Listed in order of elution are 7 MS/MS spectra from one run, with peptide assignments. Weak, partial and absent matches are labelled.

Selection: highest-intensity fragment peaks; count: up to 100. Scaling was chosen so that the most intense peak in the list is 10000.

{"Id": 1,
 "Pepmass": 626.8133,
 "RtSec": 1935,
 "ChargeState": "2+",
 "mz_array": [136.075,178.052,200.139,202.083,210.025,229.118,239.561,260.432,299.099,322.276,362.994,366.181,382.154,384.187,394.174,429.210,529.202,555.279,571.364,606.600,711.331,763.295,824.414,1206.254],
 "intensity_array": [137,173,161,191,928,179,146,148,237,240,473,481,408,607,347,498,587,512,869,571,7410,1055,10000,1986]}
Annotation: imm(Y) at 136.075 | b3 at 202.083 | b4-NH3 at 299.099 | b5 at 429.210 | y7 at 711.331 | y8 at 824.414
Rank 1: GGSNIIGYADASK [90%]

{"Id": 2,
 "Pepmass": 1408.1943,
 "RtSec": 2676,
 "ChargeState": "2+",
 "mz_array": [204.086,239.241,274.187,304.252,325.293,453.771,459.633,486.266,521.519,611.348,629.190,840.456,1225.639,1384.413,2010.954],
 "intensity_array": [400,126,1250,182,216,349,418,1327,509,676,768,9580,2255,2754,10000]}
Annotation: y2 at 274.187 | y4 at 486.266 | y8 at 840.456 | y20 at 2010.954
Rank 1: GSTVTVFISSGPDQSQQQGAPGTVPDVR [60%]; another sequence or form [40%]

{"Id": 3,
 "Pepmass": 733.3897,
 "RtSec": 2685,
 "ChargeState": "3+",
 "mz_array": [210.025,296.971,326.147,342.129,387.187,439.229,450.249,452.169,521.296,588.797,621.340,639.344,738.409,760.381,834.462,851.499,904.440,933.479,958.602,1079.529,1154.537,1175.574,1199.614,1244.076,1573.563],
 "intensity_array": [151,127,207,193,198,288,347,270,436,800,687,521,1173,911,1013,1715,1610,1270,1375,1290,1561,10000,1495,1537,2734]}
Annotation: b3 at 326.147 | int. PDE at 342.129 | int. DVAT at 387.187 | b4 at 439.229 | y4 at 450.249 | y5 at 521.296 | b6-H2O at 621.340 | b6 at 639.344 | b7 at 738.409 | y8 at 834.462 | b8 at 851.499 | y11 at 1175.574
Rank 1: TSHITVVLATPDEVDVATTTK [90%]

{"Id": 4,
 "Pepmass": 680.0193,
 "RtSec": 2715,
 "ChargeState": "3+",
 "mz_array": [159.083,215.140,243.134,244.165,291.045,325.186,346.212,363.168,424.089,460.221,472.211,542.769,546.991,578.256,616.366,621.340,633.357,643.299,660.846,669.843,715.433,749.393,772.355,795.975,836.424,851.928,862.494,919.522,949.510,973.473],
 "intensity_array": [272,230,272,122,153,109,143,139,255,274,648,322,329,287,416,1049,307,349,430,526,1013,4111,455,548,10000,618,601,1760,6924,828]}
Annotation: a2 at 215.140 | b2 at 243.134 | y3 at 346.212 | int. SGAF at 363.168 | y5 at 621.340 | y7 at 749.393 | y8 at 836.424 | y9 at 949.510
Rank 1: LETTSSTAGAAVISGAFQQAK [90%]

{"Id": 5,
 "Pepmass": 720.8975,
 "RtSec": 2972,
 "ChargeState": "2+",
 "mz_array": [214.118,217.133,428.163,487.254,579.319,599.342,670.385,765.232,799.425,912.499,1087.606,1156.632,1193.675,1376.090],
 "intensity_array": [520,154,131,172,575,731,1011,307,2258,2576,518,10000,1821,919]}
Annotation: b3 at 214.118 | int. PFLE at 487.254 | y5 at 599.342 | y6 at 670.385 | y7 at 799.425 | y8 at 912.499 | y10 at 1156.632
Rank 1: AAAAPFLEAPDVIR [90%]

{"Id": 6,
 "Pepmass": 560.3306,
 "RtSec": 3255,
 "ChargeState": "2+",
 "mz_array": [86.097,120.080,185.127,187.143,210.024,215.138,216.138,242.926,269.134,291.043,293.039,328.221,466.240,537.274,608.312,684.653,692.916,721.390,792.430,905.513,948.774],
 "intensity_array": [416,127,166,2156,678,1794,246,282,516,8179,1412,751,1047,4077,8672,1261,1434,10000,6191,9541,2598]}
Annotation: imm(L/I) at 86.097 | imm(F) at 120.080 | int. LA at 185.127 | a2 at 187.143 | b2 at 215.138 | b3 at 328.221 | y4 at 466.240 | y5 at 537.274 | y6 at 608.312 | y7 at 721.390 | y8 at 792.430 | y9 at 905.513
Rank 1: TLLALAAGFSR [99%]

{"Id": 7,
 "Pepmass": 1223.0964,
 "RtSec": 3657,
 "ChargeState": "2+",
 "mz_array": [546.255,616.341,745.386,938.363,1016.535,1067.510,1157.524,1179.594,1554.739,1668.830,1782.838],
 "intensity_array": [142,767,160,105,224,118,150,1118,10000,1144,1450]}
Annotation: b5-H2O at 546.255 | y6 at 616.341 | y7 at 745.386 | y10 at 1016.535 | y11 at 1179.594 | y14 at 1554.739 | y16 at 1782.838
Rank 1: ADYTLVDLPYDYSALEPSISGR [90%]

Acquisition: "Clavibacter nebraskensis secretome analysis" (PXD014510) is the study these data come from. Sample organism: Clavibacter nebraskensis NCPPB 2581. Conditions of this sample: material: bacterial secretome; strain: DOAB232 (weakly aggressive); medium: tomato xylem sap (non-host). The proteins were cleaved with trypsin. The mass spectrometer used for acquisition was Q Exactive.